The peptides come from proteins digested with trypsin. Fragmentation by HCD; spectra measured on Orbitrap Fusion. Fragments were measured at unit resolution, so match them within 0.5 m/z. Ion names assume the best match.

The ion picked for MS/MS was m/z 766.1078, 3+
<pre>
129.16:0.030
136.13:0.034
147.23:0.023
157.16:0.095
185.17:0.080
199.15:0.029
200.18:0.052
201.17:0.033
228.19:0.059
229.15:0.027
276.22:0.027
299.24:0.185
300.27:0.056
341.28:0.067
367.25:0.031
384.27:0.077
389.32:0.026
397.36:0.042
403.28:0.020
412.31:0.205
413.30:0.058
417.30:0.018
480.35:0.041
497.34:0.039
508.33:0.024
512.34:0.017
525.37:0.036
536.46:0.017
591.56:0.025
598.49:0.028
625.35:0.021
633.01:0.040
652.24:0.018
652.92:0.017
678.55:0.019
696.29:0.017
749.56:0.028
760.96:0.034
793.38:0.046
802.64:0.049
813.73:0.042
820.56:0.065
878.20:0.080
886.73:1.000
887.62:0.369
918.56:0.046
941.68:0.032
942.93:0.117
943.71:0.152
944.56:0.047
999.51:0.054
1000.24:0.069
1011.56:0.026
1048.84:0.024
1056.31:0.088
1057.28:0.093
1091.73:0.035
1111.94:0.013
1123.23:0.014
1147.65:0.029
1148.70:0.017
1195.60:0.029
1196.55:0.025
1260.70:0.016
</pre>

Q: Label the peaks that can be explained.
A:
886.73	y15^2
412.31	b4
299.24	b3
942.93	y16^2
157.16	a2
1056.31	y18^2
185.17	b2
413.30	b4 iso1
999.51	y17^2
802.64	y13^2
918.56	y7
525.37	b5
129.16	y1-H2O
1147.65	y9
276.22	y2
389.32	y3
147.23	y1
403.28	y6^2
1148.70	y9 iso1
1260.70	y10

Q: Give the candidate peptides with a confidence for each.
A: AINLLPANTQINDIRIFLEK, 99%

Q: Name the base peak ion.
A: m/z 886.73 = y15^2; the last 15 residues (PANTQINDIRIFLEK), charge 2+.

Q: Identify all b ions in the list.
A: b2, b3, b4 and b5.

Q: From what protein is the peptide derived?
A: Vam6/Vps39-like protein (Vps39, Q8R5L3), residues 787 to 806 (other genes whose proteins hold it: 1).